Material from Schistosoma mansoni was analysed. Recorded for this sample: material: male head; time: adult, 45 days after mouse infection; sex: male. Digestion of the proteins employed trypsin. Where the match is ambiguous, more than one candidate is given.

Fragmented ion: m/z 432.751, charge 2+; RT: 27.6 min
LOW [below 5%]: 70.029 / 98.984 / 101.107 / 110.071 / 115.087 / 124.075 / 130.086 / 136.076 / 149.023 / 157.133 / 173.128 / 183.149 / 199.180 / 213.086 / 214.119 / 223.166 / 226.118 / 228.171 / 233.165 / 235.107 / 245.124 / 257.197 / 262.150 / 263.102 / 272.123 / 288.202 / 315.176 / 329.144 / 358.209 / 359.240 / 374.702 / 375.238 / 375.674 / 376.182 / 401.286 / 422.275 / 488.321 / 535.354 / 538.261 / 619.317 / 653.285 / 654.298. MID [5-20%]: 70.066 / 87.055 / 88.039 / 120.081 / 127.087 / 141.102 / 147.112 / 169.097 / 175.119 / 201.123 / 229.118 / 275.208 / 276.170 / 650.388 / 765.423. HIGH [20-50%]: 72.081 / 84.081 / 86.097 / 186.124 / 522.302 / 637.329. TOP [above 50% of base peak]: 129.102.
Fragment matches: 175.12 is y1 +R | 262.15 is y2 +S | 375.24 is y3 +L | 522.30 is y4 +F | 637.33 is y5 +D | 765.42 is y6 +K | 228.17 is b2 +VK | 245.12 is y2-17 | 358.21 is y3-17 | 619.32 is y5-18 | 374.70 is y6-17^2 | 72.08 is V immonium | 84.08 is K-17 immonium | 86.10 is L/I immonium | 88.04 is D immonium | 101.11 is K immonium | 120.08 is F immonium
Likeliest peptide: VKDFLSR
Match confidence: 0.90
Modifications: none | Calculated mass: 863.4865 Da | Bond coverage: 6 of 6